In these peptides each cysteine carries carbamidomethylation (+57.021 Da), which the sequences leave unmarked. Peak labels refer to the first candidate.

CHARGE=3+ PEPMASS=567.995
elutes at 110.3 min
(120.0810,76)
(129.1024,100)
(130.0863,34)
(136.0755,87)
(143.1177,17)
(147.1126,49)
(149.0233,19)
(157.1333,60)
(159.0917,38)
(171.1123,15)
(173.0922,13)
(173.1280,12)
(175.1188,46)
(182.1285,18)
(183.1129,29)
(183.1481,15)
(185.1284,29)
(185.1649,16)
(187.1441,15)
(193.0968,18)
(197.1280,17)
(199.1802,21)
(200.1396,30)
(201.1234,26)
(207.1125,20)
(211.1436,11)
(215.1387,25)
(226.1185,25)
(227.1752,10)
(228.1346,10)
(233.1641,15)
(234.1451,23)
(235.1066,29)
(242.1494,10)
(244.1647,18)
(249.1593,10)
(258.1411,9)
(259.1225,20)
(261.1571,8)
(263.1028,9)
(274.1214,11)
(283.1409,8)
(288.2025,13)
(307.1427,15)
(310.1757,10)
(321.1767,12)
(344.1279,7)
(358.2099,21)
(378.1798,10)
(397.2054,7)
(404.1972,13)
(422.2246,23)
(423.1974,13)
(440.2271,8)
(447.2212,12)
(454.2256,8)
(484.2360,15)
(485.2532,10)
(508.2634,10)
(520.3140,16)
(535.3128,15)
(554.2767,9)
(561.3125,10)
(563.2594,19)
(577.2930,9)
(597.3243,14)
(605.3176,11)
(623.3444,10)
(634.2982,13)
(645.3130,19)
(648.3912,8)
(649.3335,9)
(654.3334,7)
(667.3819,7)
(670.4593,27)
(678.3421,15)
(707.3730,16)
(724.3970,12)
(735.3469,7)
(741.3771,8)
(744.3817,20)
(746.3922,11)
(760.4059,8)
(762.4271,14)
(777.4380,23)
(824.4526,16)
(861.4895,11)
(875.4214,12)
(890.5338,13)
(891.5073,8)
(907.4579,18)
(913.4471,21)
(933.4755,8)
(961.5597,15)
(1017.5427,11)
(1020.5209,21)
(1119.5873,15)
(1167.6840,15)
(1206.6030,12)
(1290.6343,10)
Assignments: 147.1126 y1 +K, 234.1451 y2 +S, 321.1767 y3 +S, 422.2246 y4 +T, 535.3128 y5 +L, 648.3912 y6 +L, 777.4380 y7 +E, 961.5597 y9 +AI, 228.1346 b2 +QV, 1167.6840 b11, 129.1024 y1-18, 130.0863 y1-17, 760.4059 y7-17, 724.3970 b7-17, 200.1396 a2
ID: QVAISNKAIELLTSSK - 0.99
PTMs: none | Chemical formula: C74H132N20O25 | Backbone bonds with an ion: 9 of 15 | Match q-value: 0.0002 | From protein: Sm 20.8 (Sm 20.8, P91804) | Position in protein: 100-115 | Neutral mass: 1700.963 Da

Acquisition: This sample is of Schistosoma mansoni origin. Recorded for this sample: material: male posterior third (back end); time: adult, 45 days after mouse infection; sex: male. Digested with trypsin.